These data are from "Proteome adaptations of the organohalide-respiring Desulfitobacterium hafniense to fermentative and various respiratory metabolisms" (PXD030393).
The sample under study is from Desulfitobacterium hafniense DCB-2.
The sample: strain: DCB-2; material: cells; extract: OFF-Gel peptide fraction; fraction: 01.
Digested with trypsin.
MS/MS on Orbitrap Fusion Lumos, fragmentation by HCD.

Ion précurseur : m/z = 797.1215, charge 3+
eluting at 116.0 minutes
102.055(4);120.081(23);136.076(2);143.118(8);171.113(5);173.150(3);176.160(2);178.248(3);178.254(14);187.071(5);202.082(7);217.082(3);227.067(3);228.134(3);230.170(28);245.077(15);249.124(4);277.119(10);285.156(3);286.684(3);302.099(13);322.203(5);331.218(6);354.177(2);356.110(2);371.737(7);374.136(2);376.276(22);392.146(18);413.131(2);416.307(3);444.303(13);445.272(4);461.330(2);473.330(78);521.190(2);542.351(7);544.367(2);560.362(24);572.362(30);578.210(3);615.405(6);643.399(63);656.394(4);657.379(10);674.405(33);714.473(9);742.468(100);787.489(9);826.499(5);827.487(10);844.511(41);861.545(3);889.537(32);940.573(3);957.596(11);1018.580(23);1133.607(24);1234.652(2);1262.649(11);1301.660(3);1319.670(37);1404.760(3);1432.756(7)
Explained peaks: 376.276 -> y1 +K(+229.16), 473.330 -> y2 +P, 560.362 -> y3 +S, 674.405 -> y4 +N, 787.489 -> y5 +L, 844.511 -> y6 +G, 957.596 -> y7 +I, 331.218 -> b1 +(+229.16)-T, 444.303 -> b2 +L, 572.362 -> b3 +Q, 643.399 -> b4 +A, 742.468 -> b5 +V, 889.537 -> b6 +F, 1018.580 -> b7 +E, 1133.607 -> b8 +D, 1262.649 -> b9 +E, 1319.670 -> b10 +G, 1432.756 -> b11 +L, 542.351 -> y3-H2O, 656.394 -> y4-H2O, 657.379 -> y4-NH3, 826.499 -> y6-H2O, 827.487 -> y6-NH3, 940.573 -> y7-NH3, 1301.660 -> b10-H2O, 416.307 -> a2, 544.367 -> a3, 615.405 -> a4, 714.473 -> a5, 861.545 -> a6, 1234.652 -> a9, 1404.760 -> a11, 143.118 -> internal-AV-CO, 171.113 -> internal-AV, 187.071 -> internal-EG, 202.082 -> internal-NS, 217.082 -> internal-ED-CO, 227.067 -> internal-ED-H2O, 228.134 -> internal-LN, 245.077 -> internal-ED, 249.124 -> internal-FE-CO, 277.119 -> internal-FE, 285.156 -> internal-GLN, 302.099 -> internal-DEG, 374.136 -> internal-FED-H2O, 392.146 -> internal-FED, 521.190 -> internal-FEDE, 102.055 -> imm. E, 120.081 -> imm. F, 230.170 -> intact tag
Putative IDs:
- (+229.16)-TLQAVFEDEGLIGLNSPK(+229.16), very strong, 99%
Modified residues: a TMT 6/10/11-plex tag on the N-terminus and a TMT 6/10/11-plex tag on K18 | Formula: C102[13C]8H179N23[15N]2O33 | Calculated monoisotopic mass: 2388.3306 Da | Mass error: +5.0 ppm | Intensity explained: 94% | Organism: Desulfitobacterium hafniense | Neutral mass: 2388.343 Da | Order not shown by the fragments: none